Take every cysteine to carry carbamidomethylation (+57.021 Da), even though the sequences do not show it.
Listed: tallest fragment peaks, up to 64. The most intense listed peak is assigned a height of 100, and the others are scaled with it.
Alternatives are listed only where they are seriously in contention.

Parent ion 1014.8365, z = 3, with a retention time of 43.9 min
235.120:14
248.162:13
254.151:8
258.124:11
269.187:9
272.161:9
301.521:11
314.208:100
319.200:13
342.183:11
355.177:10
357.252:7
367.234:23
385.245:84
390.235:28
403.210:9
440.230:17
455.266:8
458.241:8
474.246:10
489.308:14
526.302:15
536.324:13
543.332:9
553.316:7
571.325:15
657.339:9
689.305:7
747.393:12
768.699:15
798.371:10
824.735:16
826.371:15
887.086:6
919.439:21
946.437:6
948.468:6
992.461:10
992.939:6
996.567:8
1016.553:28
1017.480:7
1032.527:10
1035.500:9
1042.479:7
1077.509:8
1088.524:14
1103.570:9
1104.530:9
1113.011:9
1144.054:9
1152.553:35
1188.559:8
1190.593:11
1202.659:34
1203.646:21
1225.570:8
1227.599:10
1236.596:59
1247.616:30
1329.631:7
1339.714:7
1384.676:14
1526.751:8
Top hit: SIIAWPAPHAQNTEAAHGSALGDEEVAATK
ID confidence: fairly confident
Competing matches: SIIAWPAPHAQNTEAAHGSALGEDEVAATK - doubtful
The evidence is split between these peptides.
Formula: C132H204N38O45 | Calculated monoisotopic mass: 3041.4843 Da | Precursor mass error: +1.1 ppm | Backbone bonds with an ion: 17 of 29 | From protein: Transketolase (tkt, A0ABY6I696) | Position in protein: 264-293 | Measured neutral mass: 3041.488 Da | Order not fixed by the main ion series: S1-I3, P6-A7, P8-H9, A10-E14, G22-D23, T29-K30
Peak labels, assuming the first:
248.16: y2
319.20: y3
390.24: y4
489.31: y5
747.39: y7
919.44: y9
1032.53: y10
1103.57: y11
1190.59: y12
1247.62: y13
1384.68: y14
1526.75: y16
1035.50: y21++
1152.55: y23++
1236.60: y25++
1329.63: y26++
314.21: b3
385.25: b4
571.33: b5
1144.05: y23-NH3++
1227.60: y25-H2O++
367.23: b4-H2O
553.32: b5-H2O
357.25: a4
543.33: a5
235.12: internal PH
254.15: internal SAL-H2O
258.12: internal AW
272.16: internal SAL
355.18: internal AWP
403.21: internal PAPH
474.25: internal PAPHA

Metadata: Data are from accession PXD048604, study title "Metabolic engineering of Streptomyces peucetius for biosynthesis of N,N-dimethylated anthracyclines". The origin of the sample is Streptomyces peucetius subsp. caesius. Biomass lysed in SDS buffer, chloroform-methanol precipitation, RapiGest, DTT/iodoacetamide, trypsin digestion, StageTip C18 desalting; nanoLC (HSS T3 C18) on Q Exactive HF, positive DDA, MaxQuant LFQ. Peptides were produced with trypsin as the protease. The instrument in this experiment was Q Exactive HF; ions were fragmented by HCD.